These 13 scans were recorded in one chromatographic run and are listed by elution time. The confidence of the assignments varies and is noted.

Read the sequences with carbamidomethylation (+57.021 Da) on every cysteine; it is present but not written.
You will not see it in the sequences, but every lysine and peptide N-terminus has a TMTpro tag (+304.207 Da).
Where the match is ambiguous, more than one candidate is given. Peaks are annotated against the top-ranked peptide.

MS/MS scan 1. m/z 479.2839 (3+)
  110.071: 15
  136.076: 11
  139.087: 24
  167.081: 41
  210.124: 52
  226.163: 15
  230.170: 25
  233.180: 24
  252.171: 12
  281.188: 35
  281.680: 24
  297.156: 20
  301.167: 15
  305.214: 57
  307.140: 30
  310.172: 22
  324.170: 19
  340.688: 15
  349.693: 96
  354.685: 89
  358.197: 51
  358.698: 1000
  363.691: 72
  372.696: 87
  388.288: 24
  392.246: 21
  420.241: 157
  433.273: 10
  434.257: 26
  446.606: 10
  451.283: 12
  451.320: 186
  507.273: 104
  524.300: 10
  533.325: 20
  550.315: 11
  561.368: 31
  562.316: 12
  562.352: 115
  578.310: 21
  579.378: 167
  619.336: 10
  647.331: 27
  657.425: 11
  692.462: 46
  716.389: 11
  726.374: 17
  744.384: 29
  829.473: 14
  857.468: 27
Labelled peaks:
- 451.320: y1
- 579.378: y2
- 420.241: b1
- 562.352: y2-NH3
- 507.273: b2
- 305.214: cleaved tag
- 692.462: y3
- 561.368: y2-H2O
- 744.384: b5
- 857.468: b6
- 647.331: b4
- 281.680: y2-NH3(2+)
- 578.310: b3
- 392.246: a1
- 726.374: b5-H2O
- 226.163: y1(2+)
- 829.473: a6
- 716.389: a5
- 550.315: a3
- 619.336: a4
Sequences that fit:
1. DSAS[Dehydrated]PIQK (high, 90%)
Protein: Treacle protein (Tcof1, O08784) | Order not shown by the fragments: none

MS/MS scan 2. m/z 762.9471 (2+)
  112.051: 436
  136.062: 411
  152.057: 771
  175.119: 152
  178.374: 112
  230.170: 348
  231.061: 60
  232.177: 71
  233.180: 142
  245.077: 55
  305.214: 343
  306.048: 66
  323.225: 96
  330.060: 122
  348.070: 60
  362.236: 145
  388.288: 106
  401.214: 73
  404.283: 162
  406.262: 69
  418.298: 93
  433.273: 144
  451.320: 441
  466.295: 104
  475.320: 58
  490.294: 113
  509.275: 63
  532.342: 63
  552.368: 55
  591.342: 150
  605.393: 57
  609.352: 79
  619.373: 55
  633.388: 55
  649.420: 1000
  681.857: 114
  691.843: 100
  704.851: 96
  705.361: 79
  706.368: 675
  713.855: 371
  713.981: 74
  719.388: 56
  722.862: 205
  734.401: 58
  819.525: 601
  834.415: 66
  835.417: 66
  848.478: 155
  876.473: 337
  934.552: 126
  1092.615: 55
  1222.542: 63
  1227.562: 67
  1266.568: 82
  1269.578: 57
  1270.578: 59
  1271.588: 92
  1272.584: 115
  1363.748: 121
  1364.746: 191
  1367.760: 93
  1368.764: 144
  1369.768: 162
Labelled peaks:
- 649.420: y3
- 706.368: b5
- 819.525: y5
- 451.320: y1
- 305.214: cleaved tag
- 876.473: b7
- 848.478: a7
- 591.342: b4
- 362.236: b1
- 433.273: b2
- 934.552: y6
- 490.294: b3
- 552.368: y2
- 1092.615: y8
Sequences that fit:
1. GAGTN[Deamidated]GLPTK (very high, 99%)
Protein: UPF0729 protein C18orf32 homolog (Q91WE4) | Order not shown by the fragments: G6-L7

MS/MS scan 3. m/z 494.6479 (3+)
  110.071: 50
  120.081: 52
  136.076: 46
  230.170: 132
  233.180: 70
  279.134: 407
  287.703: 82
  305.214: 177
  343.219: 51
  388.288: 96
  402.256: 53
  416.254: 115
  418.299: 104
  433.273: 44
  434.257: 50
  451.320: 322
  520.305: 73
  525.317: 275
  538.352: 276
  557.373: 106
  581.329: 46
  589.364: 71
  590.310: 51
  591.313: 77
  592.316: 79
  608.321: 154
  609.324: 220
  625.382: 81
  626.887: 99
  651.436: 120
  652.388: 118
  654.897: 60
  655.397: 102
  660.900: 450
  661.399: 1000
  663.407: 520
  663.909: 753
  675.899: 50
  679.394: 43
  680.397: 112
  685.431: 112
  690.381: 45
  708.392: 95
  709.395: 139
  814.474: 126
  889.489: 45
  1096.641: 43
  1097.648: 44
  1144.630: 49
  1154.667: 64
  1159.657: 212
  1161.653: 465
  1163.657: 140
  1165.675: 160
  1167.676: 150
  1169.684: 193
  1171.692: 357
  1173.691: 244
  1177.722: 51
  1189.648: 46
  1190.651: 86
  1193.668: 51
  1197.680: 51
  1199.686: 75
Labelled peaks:
- 451.320: y1
- 538.352: y2
- 305.214: cleaved tag
- 814.474: b4-NH3
- 651.436: y3
- 416.254: b4(2+)
- 685.431: b3-NH3
- 557.373: b2-NH3
- 418.299: b1
- 287.703: b2(2+)
- 343.219: b3-NH3(2+)
Sequences that fit:
1. LRQELSK (moderate, 80%)

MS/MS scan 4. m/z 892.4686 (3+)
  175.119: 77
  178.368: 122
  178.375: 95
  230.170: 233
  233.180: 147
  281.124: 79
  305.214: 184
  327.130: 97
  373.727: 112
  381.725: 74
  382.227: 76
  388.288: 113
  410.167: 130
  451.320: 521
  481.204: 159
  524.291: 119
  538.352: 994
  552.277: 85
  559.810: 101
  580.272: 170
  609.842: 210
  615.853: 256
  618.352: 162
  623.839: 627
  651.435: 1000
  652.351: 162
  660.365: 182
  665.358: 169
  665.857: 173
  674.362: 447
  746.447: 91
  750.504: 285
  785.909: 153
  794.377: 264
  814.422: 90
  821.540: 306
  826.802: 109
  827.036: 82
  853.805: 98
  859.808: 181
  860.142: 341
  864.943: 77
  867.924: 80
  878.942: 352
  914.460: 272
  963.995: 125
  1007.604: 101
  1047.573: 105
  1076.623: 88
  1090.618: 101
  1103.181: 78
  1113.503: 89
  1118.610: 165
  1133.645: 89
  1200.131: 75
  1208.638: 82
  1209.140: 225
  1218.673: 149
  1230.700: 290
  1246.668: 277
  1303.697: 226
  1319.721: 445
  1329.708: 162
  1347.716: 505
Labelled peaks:
- 651.435: y3
- 538.352: y2
- 623.839: b9(2+)
- 451.320: y1
- 1347.716: b10
- 674.362: b10(2+)
- 1319.721: a10
- 878.942: b15-H3PO4(2+)
- 860.142: prec-H3PO4(3+) 13C
- 821.540: y5
- 1230.700: y10-H3PO4
- 750.504: y4
- 1246.668: b9
- 914.460: b16-H3PO4(2+)
- 615.853: y10-H3PO4(2+)
- 305.214: cleaved tag
- 859.808: prec-H3PO4(3+)
- 665.857: b10-H2O(2+) 13C
- 665.358: b10-H2O(2+)
- 1118.610: b8
- 1329.708: b10-H2O
- 785.909: b13-H3PO4(2+)
- 1218.673: a9
- 963.995: b17-H3PO4(2+)
- 524.291: b7(2+)
- 373.727: b4(2+)
- 1047.573: b7
- 559.810: b8(2+)
- 1007.604: y7
- 1090.618: a8
- 746.447: b4
- 814.422: b14-H3PO4(2+)
- 1133.645: y9-H3PO4
- 1076.623: y8-H3PO4
Sequences that fit:
1. GLRDETAAQTPGS[Phospho]GEAVLSK (very high, 99%)
Protein: Transport and Golgi organization protein 1 homolog (Mia3, Q8BI84) | Order not shown by the fragments: G1-D4, E5-A7, P11-S13, G14-E15

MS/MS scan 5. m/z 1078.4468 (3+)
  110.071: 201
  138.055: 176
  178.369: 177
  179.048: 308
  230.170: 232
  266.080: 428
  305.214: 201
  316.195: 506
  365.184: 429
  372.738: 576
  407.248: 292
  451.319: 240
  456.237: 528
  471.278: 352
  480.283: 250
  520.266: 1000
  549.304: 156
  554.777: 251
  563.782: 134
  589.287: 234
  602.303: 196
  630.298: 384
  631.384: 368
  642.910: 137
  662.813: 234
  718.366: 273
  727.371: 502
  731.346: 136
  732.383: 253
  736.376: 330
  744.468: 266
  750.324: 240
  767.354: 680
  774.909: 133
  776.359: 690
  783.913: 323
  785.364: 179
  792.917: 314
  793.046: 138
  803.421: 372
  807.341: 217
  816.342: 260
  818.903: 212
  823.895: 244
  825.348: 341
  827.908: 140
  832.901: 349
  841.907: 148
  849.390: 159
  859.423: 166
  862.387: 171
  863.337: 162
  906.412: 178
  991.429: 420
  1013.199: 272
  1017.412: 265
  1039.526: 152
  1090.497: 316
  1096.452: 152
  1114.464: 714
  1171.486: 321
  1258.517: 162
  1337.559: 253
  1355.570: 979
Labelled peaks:
- 520.266: b6-H3PO4(2+)
- 1355.570: y13
- 1114.464: y10
- 372.738: b4-H3PO4(2+)
- 456.237: b5-H3PO4(2+)
- 316.195: b3-H3PO4(2+)
- 365.184: b3(2+)
- 266.080: y2
- 991.429: b5-H2O
- 631.384: b3-H3PO4
- 1171.486: y11
- 179.048: y1
- 744.468: b4-H3PO4
- 1017.412: y9
- 1337.559: y13-H2O
- 110.071: immonium H
- 305.214: cleaved tag
- 863.337: y7
- 1258.517: y12
- 1096.452: y10-H2O
- 1039.526: b6-H3PO4
- 563.782: b7-H3PO4(2+)
Sequences that fit:
1. S[Phospho]RTLS[Phospho]QSSES[Phospho]GTLPSGPPGHTMEVSC (very low, 25%)
2. S[Phospho]RTLS[Phospho]QSS[Phospho]ESGTLPSGPPGHTMEVSC (very low, 20%)
3. S[Phospho]RTLS[Phospho]QSSESGT[Phospho]LPSGPPGHTMEVSC (very low, 15%)
4. SRT[Phospho]LS[Phospho]QSSES[Phospho]GTLPSGPPGHTMEVSC (very low, 15%)

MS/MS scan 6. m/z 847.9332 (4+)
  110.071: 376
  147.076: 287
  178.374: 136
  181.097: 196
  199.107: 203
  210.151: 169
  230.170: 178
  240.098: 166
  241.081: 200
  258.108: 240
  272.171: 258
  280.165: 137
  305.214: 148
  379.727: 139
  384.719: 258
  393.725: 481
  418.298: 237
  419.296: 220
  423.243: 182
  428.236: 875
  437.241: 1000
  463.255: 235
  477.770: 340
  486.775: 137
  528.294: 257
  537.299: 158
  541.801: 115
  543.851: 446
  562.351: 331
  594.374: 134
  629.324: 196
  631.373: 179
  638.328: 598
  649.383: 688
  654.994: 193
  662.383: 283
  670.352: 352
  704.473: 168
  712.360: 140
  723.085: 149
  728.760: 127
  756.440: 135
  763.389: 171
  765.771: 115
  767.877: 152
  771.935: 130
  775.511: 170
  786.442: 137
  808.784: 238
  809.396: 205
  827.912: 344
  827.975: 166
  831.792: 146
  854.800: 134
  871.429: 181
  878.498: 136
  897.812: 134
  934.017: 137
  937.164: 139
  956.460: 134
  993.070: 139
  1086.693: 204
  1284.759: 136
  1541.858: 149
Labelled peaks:
- 437.241: b6(2+)
- 428.236: b6-H2O(2+)
- 649.383: b4
- 638.328: b10(2+)
- 393.725: b5(2+)
- 543.851: y7(2+)
- 110.071: immonium H
- 477.770: b7-H2O(2+)
- 562.351: b3
- 384.719: b5-H2O(2+)
- 272.171: y2
- 528.294: b8-H2O(2+)
- 258.108: int. EQ
- 809.396: b13-H2O(2+)
- 1086.693: y7
- 199.107: int. PT
- 181.097: int. PT-H2O
- 629.324: b10-H2O(2+)
- 631.373: b4-H2O
- 775.511: y4
- 704.473: y3
- 240.098: int. EQ-H2O
- 827.975: y12-H3PO4(2+)
- 537.299: b8(2+)
- 767.877: b12(2+)
- 1541.858: y11-H3PO4
- 305.214: cleaved tag
- 786.442: b5
- 486.775: b7(2+)
- 878.498: y13-H3PO4(2+)
- 1284.759: y9-H3PO4
Sequences that fit:
1. SGISHSVTSDMQTIEQES[Phospho]PTLAKPR picked at isotope +1 (very high, 98%)
Protein: ADP-ribosylation factor GTPase-activating protein 3 (Arfgap3, Q9D8S3) | Order not shown by the fragments: S1-I3, S9-D10, M11-Q12, T13-S18, P19-L21, P24-R25

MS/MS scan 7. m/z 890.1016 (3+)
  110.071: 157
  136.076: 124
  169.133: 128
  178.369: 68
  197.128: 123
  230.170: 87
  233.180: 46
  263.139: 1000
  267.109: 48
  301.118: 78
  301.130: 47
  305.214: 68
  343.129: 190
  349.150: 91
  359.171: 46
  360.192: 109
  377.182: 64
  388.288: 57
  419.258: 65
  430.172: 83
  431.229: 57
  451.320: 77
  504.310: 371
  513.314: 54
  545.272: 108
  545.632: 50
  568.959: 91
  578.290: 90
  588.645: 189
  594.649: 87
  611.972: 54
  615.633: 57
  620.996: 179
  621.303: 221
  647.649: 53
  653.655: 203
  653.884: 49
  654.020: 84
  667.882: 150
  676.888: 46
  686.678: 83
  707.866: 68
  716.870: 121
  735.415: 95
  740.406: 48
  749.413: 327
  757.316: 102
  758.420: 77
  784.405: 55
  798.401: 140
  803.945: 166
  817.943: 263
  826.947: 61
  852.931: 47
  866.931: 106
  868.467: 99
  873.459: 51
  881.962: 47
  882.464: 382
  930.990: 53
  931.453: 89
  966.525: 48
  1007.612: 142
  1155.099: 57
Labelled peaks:
- 263.139: y2
- 882.464: b10-H3PO4(2+)
- 504.310: b4-H3PO4(2+)
- 749.413: b8-H3PO4(2+)
- 817.943: b9-H3PO4(2+)
- 110.071: immonium H
- 667.882: b7-H3PO4(2+)
- 1007.612: b4-H3PO4
- 798.401: b8(2+)
- 169.133: int. PV-CO
- 136.076: immonium Y
- 197.128: int. PV
- 716.870: b7(2+)
- 360.192: int. PVY
- 545.272: int. PVYAN
- 866.931: b9(2+)
- 757.316: int. PTEYHE
- 349.150: int. YAN
- 931.453: b10(2+)
- 430.172: int. EYH
- 707.866: b7-H2O(2+)
- 305.214: cleaved tag
- 419.258: b1
- 377.182: y3
- 431.229: int. PVYA
- 930.990: b11-H3PO4(2+)
- 267.109: int. HE
- 301.130: int. YH
- 359.171: y3-H2O
Sequences that fit:
1. NSKS[Phospho]PTEYHEPVYANPF (high, 90%)
2. NS[Phospho]KSPTEYHEPVYANPF (very low, 10%)
Protein: Palmdelphin (Palmd, Q9JHU2) | Order not shown by the fragments: S2-E7, P11-A14, P16-F17

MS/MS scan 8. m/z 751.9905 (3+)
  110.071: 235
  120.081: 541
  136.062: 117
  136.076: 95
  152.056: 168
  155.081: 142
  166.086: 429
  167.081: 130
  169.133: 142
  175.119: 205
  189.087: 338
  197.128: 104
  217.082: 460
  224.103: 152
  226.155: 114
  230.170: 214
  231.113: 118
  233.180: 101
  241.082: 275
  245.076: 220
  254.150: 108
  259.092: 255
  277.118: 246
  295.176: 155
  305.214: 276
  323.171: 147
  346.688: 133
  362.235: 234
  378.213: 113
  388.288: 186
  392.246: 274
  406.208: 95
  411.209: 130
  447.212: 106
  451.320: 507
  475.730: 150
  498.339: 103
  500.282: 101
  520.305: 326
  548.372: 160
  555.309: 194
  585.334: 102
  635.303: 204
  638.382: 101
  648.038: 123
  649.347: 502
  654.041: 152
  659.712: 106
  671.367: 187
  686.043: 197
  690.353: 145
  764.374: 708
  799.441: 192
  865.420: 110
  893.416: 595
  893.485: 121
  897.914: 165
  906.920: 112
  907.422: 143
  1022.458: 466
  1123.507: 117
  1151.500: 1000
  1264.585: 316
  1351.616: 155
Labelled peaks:
- 1151.500: b7
- 764.374: b4
- 893.416: b5
- 120.081: immonium F
- 649.347: b3
- 1022.458: b6
- 217.082: int. SE
- 166.086: y1
- 189.087: int. ST
- 520.305: b2
- 1264.585: b8
- 305.214: cleaved tag
- 241.082: int. EE-H2O
- 392.246: b1
- 259.092: int. EE
- 277.118: y2-H2O
- 245.076: int. ED
- 635.303: y6
- 1351.616: b9
- 155.081: int. PG
- 1123.507: a7
- 865.420: a5
- 254.150: int. PGV
Sequences that fit:
1. SQEDEEEISTS[Phospho]PGVSEF (high, 90%)
2. SQEDEEEIST[Phospho]SPGVSEF (very low, 5%)
Protein: Synapse-associated protein 1 (Syap1, Q9D5V6) | Order not shown by the fragments: T10-S11, P12-E16

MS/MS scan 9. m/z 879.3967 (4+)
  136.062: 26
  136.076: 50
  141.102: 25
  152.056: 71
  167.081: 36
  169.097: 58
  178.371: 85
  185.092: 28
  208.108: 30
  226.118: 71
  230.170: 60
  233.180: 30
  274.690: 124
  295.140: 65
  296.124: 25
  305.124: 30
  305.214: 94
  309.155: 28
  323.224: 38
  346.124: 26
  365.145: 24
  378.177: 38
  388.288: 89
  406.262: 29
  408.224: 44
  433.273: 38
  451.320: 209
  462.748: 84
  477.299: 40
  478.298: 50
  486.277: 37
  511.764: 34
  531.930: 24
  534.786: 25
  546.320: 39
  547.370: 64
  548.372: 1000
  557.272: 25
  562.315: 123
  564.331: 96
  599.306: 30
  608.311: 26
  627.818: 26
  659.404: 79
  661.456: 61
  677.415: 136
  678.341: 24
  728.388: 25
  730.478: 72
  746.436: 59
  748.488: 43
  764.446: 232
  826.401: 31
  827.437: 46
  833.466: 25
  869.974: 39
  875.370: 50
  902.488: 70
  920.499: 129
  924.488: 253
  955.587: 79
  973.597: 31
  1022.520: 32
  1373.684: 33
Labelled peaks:
- 548.372: y2
- 924.488: y15-H3PO4(2+)
- 764.446: b5
- 451.320: y1
- 677.415: b4
- 920.499: b7-H3PO4
- 274.690: y2(2+)
- 564.331: b3
- 305.214: cleaved tag
- 955.587: y6-H2O
- 659.404: b4-H2O
- 730.478: y4-H2O
- 226.118: int. PQ
- 661.456: y3
- 746.436: b5-H2O
- 169.097: int. PA
- 136.076: immonium Y
- 478.298: y6-H2O(2+)
- 748.488: y4
- 477.299: b2
- 546.320: b3-H2O
- 167.081: int. PS-H2O
- 973.597: y6
- 406.262: b1
- 185.092: int. PS
- 833.466: b6-H2O
- 141.102: int. PA-CO
- 365.145: int. GSYG
Sequences that fit:
1. TASISSS[Phospho]PSEGT[Phospho]PAVGSYGCT[Phospho]PQSLPK (very low, 25%)
2. TASISSS[Phospho]PSEGT[Phospho]PAVGS[Phospho]YGCTPQSLPK (very low, 15%)
3. TASISSS[Phospho]PS[Phospho]EGTPAVGSYGCT[Phospho]PQSLPK (very low, 15%)
4. TASISSS[Phospho]PS[Phospho]EGTPAVGS[Phospho]YGCTPQSLPK (very low, 10%)

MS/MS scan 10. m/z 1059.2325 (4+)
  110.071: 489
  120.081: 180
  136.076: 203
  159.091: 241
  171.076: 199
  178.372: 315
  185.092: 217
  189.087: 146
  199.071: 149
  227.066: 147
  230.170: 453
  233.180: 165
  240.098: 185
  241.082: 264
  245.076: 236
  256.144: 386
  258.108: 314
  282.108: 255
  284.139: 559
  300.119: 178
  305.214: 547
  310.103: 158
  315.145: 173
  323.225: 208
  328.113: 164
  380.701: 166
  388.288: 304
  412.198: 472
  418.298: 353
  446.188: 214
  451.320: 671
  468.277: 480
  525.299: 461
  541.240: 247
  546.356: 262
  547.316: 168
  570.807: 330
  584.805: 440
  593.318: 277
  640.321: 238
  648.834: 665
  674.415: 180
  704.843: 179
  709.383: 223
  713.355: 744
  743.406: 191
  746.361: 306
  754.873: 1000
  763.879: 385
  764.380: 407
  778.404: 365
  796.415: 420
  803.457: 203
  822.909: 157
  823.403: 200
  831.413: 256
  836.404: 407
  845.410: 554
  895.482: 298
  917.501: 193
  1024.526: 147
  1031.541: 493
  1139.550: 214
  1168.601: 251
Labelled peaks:
- 754.873: b10-H2O(2+)
- 713.355: b9(2+)
- 648.834: b8(2+)
- 845.410: b11(2+)
- 305.214: cleaved tag
- 1031.541: b6
- 110.071: immonium H
- 412.198: int. PWQ
- 584.805: b7(2+)
- 764.380: b10(2+) 13C
- 836.404: b11-H2O(2+)
- 763.879: b10(2+)
- 418.298: b1
- 546.356: b2
- 1168.601: b7
- 541.240: int. PWQE
- 159.091: immonium W
- 640.321: b8-NH3(2+)
- 446.188: y4-H2O
- 136.076: immonium Y
- 803.457: b4
- 917.501: b5
- 674.415: b3
- 704.843: b9-NH3(2+)
- 189.087: y2-H2O
Sequences that fit:
1. LQQENNHQETYPLSVS[Phospho]PVENNHCLPSSPWQEST (very low, 30%)
2. LQQENNHQETYPLSVSPVENNHCLPSS[Phospho]PWQEST (very low, 20%)
3. LQQENNHQETY[Phospho]PLSVSPVENNHCLPSSPWQEST (very low, 10%)
4. LQQENNHQETYPLS[Phospho]VSPVENNHCLPSSPWQEST (very low, 10%)

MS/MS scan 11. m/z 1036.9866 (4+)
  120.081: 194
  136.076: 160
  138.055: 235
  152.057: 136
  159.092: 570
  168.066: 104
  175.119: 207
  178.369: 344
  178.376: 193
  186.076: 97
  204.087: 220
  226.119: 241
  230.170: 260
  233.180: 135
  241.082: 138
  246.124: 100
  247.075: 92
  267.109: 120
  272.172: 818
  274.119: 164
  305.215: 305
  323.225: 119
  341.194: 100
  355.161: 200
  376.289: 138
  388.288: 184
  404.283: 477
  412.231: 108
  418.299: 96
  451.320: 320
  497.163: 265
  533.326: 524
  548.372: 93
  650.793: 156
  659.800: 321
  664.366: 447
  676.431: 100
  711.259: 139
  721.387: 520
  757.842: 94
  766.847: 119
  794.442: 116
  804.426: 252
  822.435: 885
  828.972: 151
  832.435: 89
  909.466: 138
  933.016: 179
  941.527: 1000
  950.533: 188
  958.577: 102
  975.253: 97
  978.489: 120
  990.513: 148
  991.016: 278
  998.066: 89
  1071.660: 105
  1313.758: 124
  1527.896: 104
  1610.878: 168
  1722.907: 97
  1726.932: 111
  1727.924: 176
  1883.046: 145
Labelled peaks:
- 941.527: y14-H3PO4(2+)
- 822.435: b5
- 272.172: y2
- 159.092: immonium W
- 533.326: b2
- 721.387: b4
- 404.283: b1
- 664.366: b3
- 305.215: cleaved tag
- 991.016: y14(2+) 13C
- 804.426: b5-H2O
- 226.119: int. PQ
- 175.119: y1
- 355.161: int. PQE
- 274.119: int. SW
- 828.972: y12-H3PO4(2+)
- 990.513: y14(2+)
- 909.466: b6
- 376.289: a1
- 1313.758: y9-H3PO4
- 978.489: b7-H3PO4
- 794.442: a5
- 412.231: y4-H3PO4
- 1071.660: y7-H3PO4
- 1527.896: y11-H3PO4
- 958.577: y6-H3PO4
- 246.124: int. SW-CO
- 341.194: y3-H3PO4
- 247.075: int. DM
- 998.066: y15-H3PO4(2+)
Sequences that fit:
1. VEMGTSS[Phospho]QNDVDMSWIPQETLNQINKAS[Phospho]PR picked at isotope +1 (moderate, 65%)
2. VEMGTSSQNDVDMS[Phospho]WIPQETLNQINKAS[Phospho]PR picked at isotope +1 (very low, 30%)
Protein: Translocon-associated protein subunit alpha (Ssr1, Q9CY50)

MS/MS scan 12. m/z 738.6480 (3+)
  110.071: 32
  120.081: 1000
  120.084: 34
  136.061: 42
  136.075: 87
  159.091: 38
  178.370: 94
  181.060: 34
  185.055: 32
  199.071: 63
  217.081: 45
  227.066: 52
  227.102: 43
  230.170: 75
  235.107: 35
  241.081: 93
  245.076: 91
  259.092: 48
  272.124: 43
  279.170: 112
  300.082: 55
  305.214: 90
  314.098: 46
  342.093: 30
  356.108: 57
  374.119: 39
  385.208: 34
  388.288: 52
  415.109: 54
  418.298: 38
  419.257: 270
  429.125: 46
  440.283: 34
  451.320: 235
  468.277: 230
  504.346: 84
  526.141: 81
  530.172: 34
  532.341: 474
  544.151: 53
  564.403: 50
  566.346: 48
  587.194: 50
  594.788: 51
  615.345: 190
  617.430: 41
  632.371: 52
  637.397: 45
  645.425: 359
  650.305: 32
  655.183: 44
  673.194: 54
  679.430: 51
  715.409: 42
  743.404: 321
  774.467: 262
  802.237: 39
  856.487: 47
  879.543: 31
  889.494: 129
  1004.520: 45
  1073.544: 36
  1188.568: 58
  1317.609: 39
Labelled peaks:
- 120.081: immonium F
- 532.341: b2
- 645.425: b3
- 419.257: b1
- 774.467: b4
- 889.494: b5
- 279.170: y2
- 241.081: int. EE-H2O
- 245.076: int. ED
- 305.214: cleaved tag
- 504.346: a2
- 1188.568: b8-H3PO4
- 356.108: int. DEE-H2O
- 227.066: int. ED-H2O
- 259.092: int. EE
- 1004.520: b6
- 217.081: int. ED-CO
- 617.430: a3
- 374.119: int. DEE
- 1317.609: b9-H3PO4
- 1073.544: b7-H3PO4
Sequences that fit:
1. NLLEDDS[Phospho]DEEEDFFL (very high, 99%)
Protein: Vesicle-associated membrane protein 4 (Vamp4, O70480) | Order not shown by the fragments: S7-F13, F14-L15

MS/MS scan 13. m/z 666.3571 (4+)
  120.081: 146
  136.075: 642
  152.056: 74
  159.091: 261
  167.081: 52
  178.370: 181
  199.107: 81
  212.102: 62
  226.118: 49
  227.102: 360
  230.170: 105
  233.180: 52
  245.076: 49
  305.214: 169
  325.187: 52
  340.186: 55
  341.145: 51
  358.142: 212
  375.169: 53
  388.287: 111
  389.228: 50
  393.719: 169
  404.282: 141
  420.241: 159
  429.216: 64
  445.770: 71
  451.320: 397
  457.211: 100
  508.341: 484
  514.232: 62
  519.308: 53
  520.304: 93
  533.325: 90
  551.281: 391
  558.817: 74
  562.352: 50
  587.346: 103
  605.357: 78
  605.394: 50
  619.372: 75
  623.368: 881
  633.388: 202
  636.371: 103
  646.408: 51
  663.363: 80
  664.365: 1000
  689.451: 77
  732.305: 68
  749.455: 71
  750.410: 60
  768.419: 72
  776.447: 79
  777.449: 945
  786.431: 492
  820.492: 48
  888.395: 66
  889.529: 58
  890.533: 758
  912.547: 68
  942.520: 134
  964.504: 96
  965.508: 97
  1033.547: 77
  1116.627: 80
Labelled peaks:
- 664.365: b3
- 777.449: b4
- 623.368: y3
- 890.533: b5
- 136.075: immonium Y
- 786.431: y4
- 508.341: y2
- 451.320: y1
- 551.281: b2
- 227.102: int. PE
- 358.142: int. PEM
- 393.719: y4(2+)
- 305.214: cleaved tag
- 420.241: b1
- 942.520: y6
- 636.371: a3
- 457.211: int. PEMV
- 199.107: int. PE-CO
- 1116.627: b7
- 605.357: y3-H2O
- 768.419: y4-H2O
- 749.455: a4
- 514.232: int. PEMVG
- 340.186: int. LPE
- 375.169: int. MVGS
Sequences that fit:
1. DMIILPEMVGSMVGVYN[Deamidated]GK (very high, 99%)
Protein: Small ribosomal subunit protein uS19 (Rps15, P62843) | Order not shown by the fragments: P6-E7, M8-V13, G14-V15

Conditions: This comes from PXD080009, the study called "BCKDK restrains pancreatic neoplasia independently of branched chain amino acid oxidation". Origin (species): Mus musculus. Recorded for this sample: material: pancreas tissue; extract: phosphopeptide enrichment (Fe-NTA). The sample was digested using trypsin. Spectra were recorded on Orbitrap Fusion Lumos using HCD fragmentation.